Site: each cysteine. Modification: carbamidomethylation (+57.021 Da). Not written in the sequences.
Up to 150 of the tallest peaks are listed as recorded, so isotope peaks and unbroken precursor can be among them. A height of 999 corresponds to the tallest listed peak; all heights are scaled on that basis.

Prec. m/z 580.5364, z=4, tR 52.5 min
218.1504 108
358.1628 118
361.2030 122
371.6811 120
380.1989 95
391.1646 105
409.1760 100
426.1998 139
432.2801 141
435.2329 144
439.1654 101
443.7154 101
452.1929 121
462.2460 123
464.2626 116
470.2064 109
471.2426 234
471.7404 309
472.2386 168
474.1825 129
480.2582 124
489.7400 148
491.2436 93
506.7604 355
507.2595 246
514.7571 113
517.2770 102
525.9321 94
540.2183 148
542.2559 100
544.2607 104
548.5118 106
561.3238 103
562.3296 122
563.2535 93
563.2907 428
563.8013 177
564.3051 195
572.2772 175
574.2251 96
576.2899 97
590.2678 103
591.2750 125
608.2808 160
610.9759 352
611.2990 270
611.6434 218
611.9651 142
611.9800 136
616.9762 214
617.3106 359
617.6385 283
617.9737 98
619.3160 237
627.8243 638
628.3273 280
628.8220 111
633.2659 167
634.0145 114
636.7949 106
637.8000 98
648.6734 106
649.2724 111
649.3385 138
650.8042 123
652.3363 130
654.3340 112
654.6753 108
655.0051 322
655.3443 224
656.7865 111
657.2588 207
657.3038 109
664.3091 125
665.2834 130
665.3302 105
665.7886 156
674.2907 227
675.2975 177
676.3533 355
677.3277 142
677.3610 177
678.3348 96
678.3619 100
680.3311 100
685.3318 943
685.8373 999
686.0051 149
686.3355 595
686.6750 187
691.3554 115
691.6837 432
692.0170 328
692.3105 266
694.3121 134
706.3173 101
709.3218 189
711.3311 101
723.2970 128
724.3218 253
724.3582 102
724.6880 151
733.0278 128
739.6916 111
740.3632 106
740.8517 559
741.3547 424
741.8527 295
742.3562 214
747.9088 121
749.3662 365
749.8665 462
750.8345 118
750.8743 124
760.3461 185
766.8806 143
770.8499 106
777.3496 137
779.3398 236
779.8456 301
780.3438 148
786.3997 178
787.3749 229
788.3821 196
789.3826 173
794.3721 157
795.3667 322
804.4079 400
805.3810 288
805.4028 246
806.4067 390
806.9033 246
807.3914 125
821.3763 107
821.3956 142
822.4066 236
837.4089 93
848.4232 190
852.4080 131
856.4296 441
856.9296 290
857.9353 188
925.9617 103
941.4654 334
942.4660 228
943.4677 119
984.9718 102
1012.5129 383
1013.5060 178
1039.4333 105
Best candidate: DNQIHTLQDEIAHQDETIAK
Chance of being right: 0.99
Other possibilities: n/a
Elemental formula: C97H155N29O37 | Explained intensity: 46% | Bonds covered: 14 of 19 | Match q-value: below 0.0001 | Observed mass: 2318.116 Da
Ions assigned: y2 = 218.1504, DEI internal = 358.1628, y4 = 432.2801, AHQD internal = 452.1929, y8²⁺ = 471.2426, QDET internal = 474.1825, QIHT internal = 480.2582, y9²⁺ = 506.7604, y9²⁺ 13C = 507.2595, y5 = 561.3238, y10²⁺ = 563.2907, precursor-NH3⁴⁺ = 576.2899, b5-H2O = 590.2678, b5 = 608.2808, y16³⁺ = 616.9762, y16³⁺ 13C = 617.3106, y11-NH3²⁺ = 619.3160, y11²⁺ = 627.8243, y11²⁺ 13C = 628.3273, y6 = 676.3533, y6 13C = 677.3610, y6 13C2 = 678.3619, y12²⁺ = 685.3318, y12²⁺ 13C = 685.8373, y12²⁺ 13C2 = 686.3355, b6-NH3 = 692.3105, b6 = 709.3218, y13-H2O²⁺ = 740.3632, y13-NH3²⁺ = 740.8517, y13-NH3²⁺ 13C = 741.3547, y13-NH3²⁺ 13C2 = 741.8527, y13-NH3²⁺ 13C3 = 742.3562, y13²⁺ = 749.3662, y13²⁺ 13C = 749.8665, y7-H2O = 786.3997, y7-NH3 = 787.3749, y7-NH3 13C = 788.3821, y7-NH3 13C2 = 789.3826, y7 = 804.4079, b7-NH3 = 805.3810, b7 = 822.4066, y15²⁺ = 856.4296, y15²⁺ 13C = 856.9296, y8 = 941.4654, y8 13C = 942.4660, y8 13C2 = 943.4677, y9 = 1012.5129

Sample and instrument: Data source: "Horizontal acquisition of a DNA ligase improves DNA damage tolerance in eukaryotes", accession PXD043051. Sample species: Adineta vaga. Recorded for this sample: material: whole animal soluble protein extract. Digestion enzyme: trypsin. MS instrument: timsTOF Pro.